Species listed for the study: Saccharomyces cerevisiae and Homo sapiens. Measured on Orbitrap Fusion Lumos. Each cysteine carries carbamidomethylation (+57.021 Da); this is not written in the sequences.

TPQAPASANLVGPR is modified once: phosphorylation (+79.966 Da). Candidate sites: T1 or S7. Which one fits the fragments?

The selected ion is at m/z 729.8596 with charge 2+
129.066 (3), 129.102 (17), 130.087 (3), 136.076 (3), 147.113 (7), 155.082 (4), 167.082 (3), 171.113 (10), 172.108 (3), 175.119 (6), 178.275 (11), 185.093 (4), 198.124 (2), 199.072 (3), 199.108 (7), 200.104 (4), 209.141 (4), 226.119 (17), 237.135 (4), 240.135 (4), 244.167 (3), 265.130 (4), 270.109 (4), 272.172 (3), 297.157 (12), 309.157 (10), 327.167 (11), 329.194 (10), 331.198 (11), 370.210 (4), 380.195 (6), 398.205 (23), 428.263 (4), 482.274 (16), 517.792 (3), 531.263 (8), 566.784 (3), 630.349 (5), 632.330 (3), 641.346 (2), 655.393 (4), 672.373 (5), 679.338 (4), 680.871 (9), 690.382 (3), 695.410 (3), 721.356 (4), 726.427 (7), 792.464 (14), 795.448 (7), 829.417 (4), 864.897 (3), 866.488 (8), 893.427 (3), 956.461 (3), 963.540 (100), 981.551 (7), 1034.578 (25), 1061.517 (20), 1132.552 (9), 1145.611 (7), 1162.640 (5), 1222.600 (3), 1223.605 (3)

S7 accounts for b3 at 327.167, b4 at 398.205 and y10 at 1061.517, which T1 cannot do. It sits on S7: TPQAPAS[+79.9663]ANLVGPR.

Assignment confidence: 99%
Marked peaks: int GP at 155.082; a2 at 171.113; int QA-CO at 172.108; y1 at 175.119; int PQ-CO at 198.124; b2 at 199.108; int QA at 200.104; int PQ at 226.119; int APA at 240.135; y2 at 272.172; int PQA at 297.157; b3-H2O at 309.157; b3 at 327.167; y3 at 329.194; a4 at 370.210; b4-H2O at 380.195; b4 at 398.205; y4 at 428.263; y10-H3PO4++ at 482.274; y11-H3PO4++ at 517.792; y10++ at 531.263; y11++ at 566.784; y13-H3PO4++ at 630.349; y6 at 655.393; y13++ at 679.338; precursor-H3PO4++ at 680.871; y7 at 726.427; y8-H3PO4 at 795.448; y9-H3PO4 at 866.488; y8 at 893.427; y10-H3PO4 at 963.540; y11-H3PO4 at 1034.578; y10 at 1061.517; y11 at 1132.552; y12-H3PO4 at 1162.640